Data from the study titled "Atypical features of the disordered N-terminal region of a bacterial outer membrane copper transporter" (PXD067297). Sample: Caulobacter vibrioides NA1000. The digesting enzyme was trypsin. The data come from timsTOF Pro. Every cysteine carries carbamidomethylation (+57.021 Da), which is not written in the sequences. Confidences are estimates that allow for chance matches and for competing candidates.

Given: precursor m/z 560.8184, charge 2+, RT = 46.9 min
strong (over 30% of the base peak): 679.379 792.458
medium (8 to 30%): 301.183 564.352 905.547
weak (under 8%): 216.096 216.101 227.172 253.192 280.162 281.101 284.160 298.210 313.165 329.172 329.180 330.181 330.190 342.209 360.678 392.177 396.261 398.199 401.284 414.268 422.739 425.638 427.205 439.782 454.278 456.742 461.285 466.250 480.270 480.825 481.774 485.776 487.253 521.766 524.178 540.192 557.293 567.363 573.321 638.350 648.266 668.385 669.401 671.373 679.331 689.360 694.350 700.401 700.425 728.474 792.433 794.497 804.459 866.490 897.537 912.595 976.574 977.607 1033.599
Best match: SGAIIDYIIR [99%]
Elemental formula: C51H85N13O15; Precursor mass error: -5.9 ppm; Share of listed intensity explained: 66%; Bonds covered: 7 of 9; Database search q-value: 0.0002; Protein match: glutathione transferase (CCNA_03185, A0A0H3CBN5); Organism: Caulobacter vibrioides; Stretches of unproven order: I8-R10
Peak labels: 401.28 is y3 | 564.35 is y4 | 679.38 is y5 | 792.46 is y6 | 905.55 is y7 | 976.57 is y8 | 1033.60 is y9 | 216.10 is b3 | 329.18 is b4 | 557.29 is b6 | 301.18 is a4 | 298.21 is int. AII | 392.18 is int. IDY